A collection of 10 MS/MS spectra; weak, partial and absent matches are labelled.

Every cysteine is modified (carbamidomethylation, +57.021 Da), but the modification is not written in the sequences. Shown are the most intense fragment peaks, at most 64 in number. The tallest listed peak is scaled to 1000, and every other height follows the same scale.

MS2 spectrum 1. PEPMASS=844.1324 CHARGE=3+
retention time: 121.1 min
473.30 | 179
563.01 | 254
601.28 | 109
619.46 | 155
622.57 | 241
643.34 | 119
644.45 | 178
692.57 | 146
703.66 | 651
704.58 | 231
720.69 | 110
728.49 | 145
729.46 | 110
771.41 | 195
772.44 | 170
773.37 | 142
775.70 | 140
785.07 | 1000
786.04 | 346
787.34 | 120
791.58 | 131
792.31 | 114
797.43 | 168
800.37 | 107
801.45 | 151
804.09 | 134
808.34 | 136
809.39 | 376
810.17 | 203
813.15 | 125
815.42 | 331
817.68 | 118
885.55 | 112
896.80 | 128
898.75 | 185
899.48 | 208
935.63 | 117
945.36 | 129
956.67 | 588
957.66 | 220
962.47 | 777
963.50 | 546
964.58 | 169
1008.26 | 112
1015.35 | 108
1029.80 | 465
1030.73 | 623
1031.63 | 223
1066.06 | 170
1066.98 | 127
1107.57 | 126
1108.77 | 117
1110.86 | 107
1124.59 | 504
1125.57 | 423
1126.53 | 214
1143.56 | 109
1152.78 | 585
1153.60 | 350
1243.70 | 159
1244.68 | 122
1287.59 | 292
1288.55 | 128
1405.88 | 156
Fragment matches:
- y12++, 622.57
- b11++, 644.45
- y13++, 703.66
- b13++, 728.49
- b14++, 785.07
- y9-NH3, 945.36
- y9, 962.47
- y9 isotope, 963.50
- b10-NH3, 1107.57
- b10, 1124.59
- b10 isotope, 1125.57
- y12, 1243.70
- y12 isotope, 1244.68
- b11, 1287.59
- b11 isotope, 1288.55
Plausible peptides:
  R[Label:13C(6)]LLSSAFDEVYPALPSDVQTAIK[Label:2H(4)] (0.65)
Precursor neutral mass: 2529.375 Da

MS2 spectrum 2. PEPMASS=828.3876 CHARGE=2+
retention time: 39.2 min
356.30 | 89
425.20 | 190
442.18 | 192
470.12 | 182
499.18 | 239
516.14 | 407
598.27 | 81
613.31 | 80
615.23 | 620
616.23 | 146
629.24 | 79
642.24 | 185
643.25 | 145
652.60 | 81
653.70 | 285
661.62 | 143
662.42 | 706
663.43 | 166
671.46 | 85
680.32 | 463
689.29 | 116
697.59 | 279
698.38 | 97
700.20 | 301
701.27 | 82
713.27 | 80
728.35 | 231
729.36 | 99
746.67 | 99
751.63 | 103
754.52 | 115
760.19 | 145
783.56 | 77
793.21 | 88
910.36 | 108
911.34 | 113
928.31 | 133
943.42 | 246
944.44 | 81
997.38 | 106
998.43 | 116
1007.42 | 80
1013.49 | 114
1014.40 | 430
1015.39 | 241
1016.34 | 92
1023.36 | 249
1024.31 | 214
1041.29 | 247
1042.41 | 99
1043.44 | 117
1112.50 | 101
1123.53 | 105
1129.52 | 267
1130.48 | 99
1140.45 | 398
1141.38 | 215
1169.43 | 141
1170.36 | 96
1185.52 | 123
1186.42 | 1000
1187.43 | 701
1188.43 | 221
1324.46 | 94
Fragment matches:
- a4, 442.18
- b4, 470.12
- y4, 516.14
- y5, 615.23
- y5 isotope, 616.23
- b6, 642.24
- y12++, 662.42
- b7, 713.27
- y6, 728.35
- y6 isotope, 729.36
- b9-H2O, 910.36
- b9-NH3, 911.34
- b9, 928.31
- y8, 943.42
- y8 isotope, 944.44
- y9-NH3, 997.38
- y9, 1014.40
- y9 isotope, 1015.39
- b10-H2O, 1023.36
- b10, 1041.29
- b10 isotope, 1042.41
- a11 or y10-NH3, 1112.50
- b11-NH3, 1123.53
- y10, 1129.52
- y10 isotope, 1130.48
- b11, 1140.45
- b11 isotope, 1141.38
- y11-NH3, 1169.43
- y11-NH3 isotope, 1170.36
- y11, 1186.42
- y11 isotope, 1187.43
Plausible peptides:
  FNAHGDANTIVCNSK[Label:13C(6)15N(2)] (0.99)
Modifications: a heavy SILAC label on K15
Calculated monoisotopic mass: 1654.7613 Da
Precursor neutral mass: 1654.761 Da

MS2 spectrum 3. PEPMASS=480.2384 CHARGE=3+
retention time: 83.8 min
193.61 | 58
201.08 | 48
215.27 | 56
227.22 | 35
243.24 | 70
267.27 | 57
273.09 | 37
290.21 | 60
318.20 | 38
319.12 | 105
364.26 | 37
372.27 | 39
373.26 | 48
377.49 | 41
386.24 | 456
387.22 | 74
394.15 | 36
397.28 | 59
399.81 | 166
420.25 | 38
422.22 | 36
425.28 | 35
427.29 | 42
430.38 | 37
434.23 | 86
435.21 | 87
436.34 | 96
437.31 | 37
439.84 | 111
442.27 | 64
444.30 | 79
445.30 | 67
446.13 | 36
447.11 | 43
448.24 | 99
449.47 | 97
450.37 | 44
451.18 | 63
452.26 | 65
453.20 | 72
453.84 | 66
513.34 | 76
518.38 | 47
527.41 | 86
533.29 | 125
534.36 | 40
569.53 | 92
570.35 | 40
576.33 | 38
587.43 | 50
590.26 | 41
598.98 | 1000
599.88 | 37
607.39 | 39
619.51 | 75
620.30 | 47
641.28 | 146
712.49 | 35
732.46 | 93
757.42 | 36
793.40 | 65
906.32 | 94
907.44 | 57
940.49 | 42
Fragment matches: no assignments
Plausible peptides: unidentified
Precursor neutral mass: 1437.693 Da

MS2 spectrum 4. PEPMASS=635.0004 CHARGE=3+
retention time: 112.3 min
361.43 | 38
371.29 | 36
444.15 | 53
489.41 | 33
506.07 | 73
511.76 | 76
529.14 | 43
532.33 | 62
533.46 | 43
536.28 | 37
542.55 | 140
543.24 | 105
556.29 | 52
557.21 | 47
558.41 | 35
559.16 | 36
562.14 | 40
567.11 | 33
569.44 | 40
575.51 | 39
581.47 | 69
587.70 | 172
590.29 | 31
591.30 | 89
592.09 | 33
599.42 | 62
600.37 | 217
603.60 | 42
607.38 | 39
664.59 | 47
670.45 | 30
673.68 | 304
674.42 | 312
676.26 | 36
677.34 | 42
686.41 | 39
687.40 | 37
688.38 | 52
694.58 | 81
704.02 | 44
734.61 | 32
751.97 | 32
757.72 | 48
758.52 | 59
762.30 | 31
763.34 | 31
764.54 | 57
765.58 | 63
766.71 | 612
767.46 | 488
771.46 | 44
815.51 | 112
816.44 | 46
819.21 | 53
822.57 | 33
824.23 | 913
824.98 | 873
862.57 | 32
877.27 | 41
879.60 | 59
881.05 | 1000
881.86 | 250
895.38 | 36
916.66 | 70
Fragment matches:
- b4, 371.29
- y5, 532.33
- y10++, 542.55
- y15+++, 587.70
- y11-H2O++, 591.30
- y11++, 600.37
- y12++, 673.68
- y13++ or y7, 766.71
- y14-H2O++, 815.51
- y14++, 824.23
- y15++, 881.05
Plausible peptides:
  AAIDWFDGK[Label:2H(4)]EFSGNPIK[Label:2H(4)] (0.99)
Modifications: a SILAC label on K9 and a SILAC label on K17
Calculated monoisotopic mass: 1901.9763 Da
Precursor neutral mass: 1901.979 Da

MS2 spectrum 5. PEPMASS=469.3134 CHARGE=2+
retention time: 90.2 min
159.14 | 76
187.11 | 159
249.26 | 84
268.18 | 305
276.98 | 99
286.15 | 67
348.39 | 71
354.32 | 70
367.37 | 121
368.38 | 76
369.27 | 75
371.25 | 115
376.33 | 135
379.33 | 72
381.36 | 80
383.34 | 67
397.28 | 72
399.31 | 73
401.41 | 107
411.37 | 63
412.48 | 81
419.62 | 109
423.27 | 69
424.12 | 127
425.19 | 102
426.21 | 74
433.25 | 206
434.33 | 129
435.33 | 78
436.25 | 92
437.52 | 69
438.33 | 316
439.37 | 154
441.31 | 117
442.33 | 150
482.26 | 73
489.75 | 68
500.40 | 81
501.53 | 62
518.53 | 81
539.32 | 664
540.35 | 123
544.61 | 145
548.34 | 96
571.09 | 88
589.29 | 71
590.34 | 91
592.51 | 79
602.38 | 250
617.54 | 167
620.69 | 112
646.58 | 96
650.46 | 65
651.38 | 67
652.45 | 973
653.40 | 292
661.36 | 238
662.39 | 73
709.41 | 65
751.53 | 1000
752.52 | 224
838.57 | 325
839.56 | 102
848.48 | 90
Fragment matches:
- a2, 159.14
- b2, 187.11
- y2, 268.18
- b3, 286.15
- a4, 371.25
- y7++, 376.33
- y3, 381.36
- b4, 399.31
- y4, 438.33
- b5-H2O, 482.26
- b5, 500.40
- y5, 539.32
- y5 isotope, 540.35
- y6, 652.45
- y6 isotope, 653.40
- y7, 751.53
- y7 isotope, 752.52
- y8, 838.57
- y8 isotope, 839.56
Plausible peptides:
  VSVLTGIIK[Label:13C(6)15N(2)] (0.99)
Modifications: a heavy SILAC label on K9
Calculated monoisotopic mass: 936.6099 Da
Precursor neutral mass: 936.612 Da

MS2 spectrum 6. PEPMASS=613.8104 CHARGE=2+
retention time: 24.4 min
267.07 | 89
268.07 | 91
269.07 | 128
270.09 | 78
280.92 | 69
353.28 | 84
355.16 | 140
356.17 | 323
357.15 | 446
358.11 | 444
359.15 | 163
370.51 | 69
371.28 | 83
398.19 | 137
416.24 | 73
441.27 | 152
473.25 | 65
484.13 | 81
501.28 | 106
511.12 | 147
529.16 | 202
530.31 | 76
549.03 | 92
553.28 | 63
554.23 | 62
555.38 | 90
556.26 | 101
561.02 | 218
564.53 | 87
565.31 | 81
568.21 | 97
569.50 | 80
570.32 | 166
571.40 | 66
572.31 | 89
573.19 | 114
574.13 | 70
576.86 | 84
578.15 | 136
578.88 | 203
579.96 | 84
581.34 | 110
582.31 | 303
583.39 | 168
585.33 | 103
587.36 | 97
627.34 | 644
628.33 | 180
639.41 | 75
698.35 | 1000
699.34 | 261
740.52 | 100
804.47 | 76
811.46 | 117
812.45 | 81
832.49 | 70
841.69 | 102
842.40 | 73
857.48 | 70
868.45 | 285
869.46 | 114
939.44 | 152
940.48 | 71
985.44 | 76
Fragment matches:
- b4, 359.15
- b5-H2O, 398.19
- b5, 416.24
- y4, 441.27
- a6, 501.28
- b6, 529.16
- b6 isotope, 530.31
- y5-NH3, 553.28
- y5, 570.32
- y5 isotope, 571.40
- a7, 572.31
- b7-H2O, 582.31
- y6, 627.34
- y6 isotope, 628.33
- b8-H2O, 639.41
- y7, 698.35
- y7 isotope, 699.34
- y8, 811.46
- b10, 857.48
- y9, 868.45
- y9 isotope, 869.46
- y10, 939.44
- y10 isotope, 940.48
- b11, 985.44
Plausible peptides:
  SAEAGIAGEAQSK[Label:13C(6)15N(2)] (0.99)
Modifications: a heavy SILAC label on K13
Calculated monoisotopic mass: 1225.6030 Da
Precursor neutral mass: 1225.606 Da

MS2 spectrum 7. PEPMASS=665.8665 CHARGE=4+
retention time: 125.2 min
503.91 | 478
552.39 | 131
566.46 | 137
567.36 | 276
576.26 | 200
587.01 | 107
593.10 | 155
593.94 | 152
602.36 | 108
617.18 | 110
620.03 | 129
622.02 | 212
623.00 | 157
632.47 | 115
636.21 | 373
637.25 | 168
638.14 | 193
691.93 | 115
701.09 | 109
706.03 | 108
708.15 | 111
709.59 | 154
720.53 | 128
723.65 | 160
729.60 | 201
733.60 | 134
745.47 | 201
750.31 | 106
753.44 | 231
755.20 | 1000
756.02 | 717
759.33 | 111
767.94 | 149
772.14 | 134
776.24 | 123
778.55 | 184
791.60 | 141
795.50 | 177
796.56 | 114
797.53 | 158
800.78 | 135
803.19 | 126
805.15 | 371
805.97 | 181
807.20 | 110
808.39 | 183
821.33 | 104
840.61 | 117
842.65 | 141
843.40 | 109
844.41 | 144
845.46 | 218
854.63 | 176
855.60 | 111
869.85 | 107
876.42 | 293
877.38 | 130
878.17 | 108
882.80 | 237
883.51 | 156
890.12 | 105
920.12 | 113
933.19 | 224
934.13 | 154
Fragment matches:
- y14+++, 503.91
- y14++, 755.20
- b7, 795.50
- b7 isotope, 796.56
- y15++, 805.15
- y8, 845.46
- y16++, 854.63
Plausible peptides:
  SK[Label:2H(4)]GEELFTGVVPILVELDGDVNGHK[Label:2H(4)] (0.30)
Precursor neutral mass: 2659.437 Da

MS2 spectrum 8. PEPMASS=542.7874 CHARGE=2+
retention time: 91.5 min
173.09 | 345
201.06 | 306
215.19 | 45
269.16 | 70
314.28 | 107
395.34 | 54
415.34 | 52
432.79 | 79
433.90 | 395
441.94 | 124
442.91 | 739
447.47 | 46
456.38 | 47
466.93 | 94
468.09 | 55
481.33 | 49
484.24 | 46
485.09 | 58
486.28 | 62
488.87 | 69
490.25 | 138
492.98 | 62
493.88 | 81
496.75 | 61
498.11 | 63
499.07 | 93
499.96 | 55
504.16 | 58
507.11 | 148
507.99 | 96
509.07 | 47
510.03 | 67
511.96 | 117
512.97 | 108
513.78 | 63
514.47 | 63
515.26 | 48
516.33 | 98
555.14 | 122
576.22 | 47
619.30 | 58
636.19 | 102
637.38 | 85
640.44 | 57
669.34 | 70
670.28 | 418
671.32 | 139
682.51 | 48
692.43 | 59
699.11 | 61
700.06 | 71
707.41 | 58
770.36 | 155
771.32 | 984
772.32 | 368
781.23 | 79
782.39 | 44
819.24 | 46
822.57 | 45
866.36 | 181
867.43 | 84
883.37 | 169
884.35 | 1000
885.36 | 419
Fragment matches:
- a2, 173.09
- b2, 201.06
- b3, 314.28
- y3, 395.34
- b4, 415.34
- y7++, 442.91
- y8-H2O++, 490.25
- y4, 555.14
- y5, 670.28
- y5 isotope, 671.32
- y6, 771.32
- y6 isotope, 772.32
- b7-H2O, 819.24
- y7-H2O, 866.36
- y7-H2O isotope, 867.43
- y7, 884.35
- y7 isotope, 885.36
Plausible peptides:
  SLLTDCFPK[Label:2H(4)] (0.99)
Modifications: a SILAC label on K9
Calculated monoisotopic mass: 1083.5572 Da
Precursor neutral mass: 1083.560 Da

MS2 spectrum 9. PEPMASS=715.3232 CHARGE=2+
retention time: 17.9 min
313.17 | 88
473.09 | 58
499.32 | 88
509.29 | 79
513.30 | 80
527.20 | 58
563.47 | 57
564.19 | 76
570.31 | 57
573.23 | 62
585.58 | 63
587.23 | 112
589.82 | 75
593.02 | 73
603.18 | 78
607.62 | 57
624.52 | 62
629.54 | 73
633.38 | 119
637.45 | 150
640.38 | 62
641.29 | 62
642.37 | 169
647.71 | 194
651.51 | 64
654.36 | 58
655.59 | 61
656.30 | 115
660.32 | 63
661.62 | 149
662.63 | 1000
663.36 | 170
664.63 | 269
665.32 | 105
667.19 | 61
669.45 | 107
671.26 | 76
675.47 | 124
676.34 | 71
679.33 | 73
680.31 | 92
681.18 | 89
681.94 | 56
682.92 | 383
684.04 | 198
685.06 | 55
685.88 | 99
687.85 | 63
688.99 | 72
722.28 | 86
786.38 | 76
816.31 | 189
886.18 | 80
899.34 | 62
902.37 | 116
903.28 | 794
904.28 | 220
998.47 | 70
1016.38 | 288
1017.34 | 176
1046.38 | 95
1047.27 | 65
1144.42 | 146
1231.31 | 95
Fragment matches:
- y2, 313.17
- y3, 473.09
- a5, 499.32
- b5-H2O, 509.29
- b5, 527.20
- y4, 587.23
- b11++, 642.37
- y6, 816.31
- y7-NH3, 886.18
- y7, 903.28
- y7 isotope, 904.28
- y8-H2O, 998.47
- y8, 1016.38
- y8 isotope, 1017.34
- y9, 1144.42
Plausible peptides:
  TPSQLSDNNCR[Label:13C(6)15N(4)]Q (0.99)
Modifications: a heavy SILAC label on R11
Calculated monoisotopic mass: 1428.6291 Da
Precursor neutral mass: 1428.632 Da

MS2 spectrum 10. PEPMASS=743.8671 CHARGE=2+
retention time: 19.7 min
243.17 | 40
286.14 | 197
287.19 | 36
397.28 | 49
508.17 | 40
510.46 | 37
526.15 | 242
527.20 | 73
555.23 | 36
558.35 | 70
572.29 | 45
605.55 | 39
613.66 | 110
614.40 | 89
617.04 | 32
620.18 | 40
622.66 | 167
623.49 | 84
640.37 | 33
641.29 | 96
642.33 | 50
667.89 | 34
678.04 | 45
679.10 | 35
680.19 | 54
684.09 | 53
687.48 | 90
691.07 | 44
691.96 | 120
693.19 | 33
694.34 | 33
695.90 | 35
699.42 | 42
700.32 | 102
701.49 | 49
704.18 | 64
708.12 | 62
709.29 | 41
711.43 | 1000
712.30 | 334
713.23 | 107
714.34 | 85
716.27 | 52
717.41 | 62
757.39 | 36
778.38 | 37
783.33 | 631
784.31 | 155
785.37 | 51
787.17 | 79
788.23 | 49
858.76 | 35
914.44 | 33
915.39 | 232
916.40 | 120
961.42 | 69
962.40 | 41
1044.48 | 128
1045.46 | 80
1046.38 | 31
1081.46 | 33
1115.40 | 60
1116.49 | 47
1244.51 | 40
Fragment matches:
- b2, 243.17
- y3, 397.28
- y4-H2O, 508.17
- y4, 526.15
- y4 isotope, 527.20
- y10++, 558.35
- b5, 572.29
- y11-H2O++, 613.66
- y11++, 622.66
- y5, 641.29
- y5 isotope, 642.33
- y12++, 687.48
- y6-H2O, 694.34
- y6, 712.30
- y6 isotope, 713.23
- b7-H2O, 757.39
- y7, 783.33
- y7 isotope, 784.31
- y8, 915.39
- y8 isotope, 916.40
- b9, 961.42
- b9 isotope, 962.40
- y9, 1044.48
- y9 isotope, 1045.46
- y11, 1244.51
Plausible peptides:
  LEEAEK[Label:2H(4)]AADESER[Label:13C(6)] (0.99)
Modifications: a SILAC label on K6 and a heavy SILAC label on R13
Calculated monoisotopic mass: 1485.7192 Da
Precursor neutral mass: 1485.720 Da

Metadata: The specimen is from Homo sapiens. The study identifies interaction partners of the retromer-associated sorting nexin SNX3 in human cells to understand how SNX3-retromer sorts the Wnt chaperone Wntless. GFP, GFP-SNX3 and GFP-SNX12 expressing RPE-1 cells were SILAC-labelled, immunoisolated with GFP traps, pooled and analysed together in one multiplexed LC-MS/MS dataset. SILAC-labelled (light/medium/heavy) RPE-1 cells lysed in NP40 buffer; GFP nanotrap immunoisolation; pooled beads eluted in LDS buffer; SDS-PAGE separation; LC-MS/MS on LTQ Orbitrap Velos. Experimental condition: strain: RPE-1; material: cell lysate; extract: GFP nanotrap immunoprecipitation; silac channels: GFP (light), GFP-SNX3 (medium), GFP-SNX12 (heavy). Protease for the digest: trypsin. Instrument = LTQ Orbitrap Velos; fragmentation = CID. Expect fragment mass errors of up to 0.5 m/z.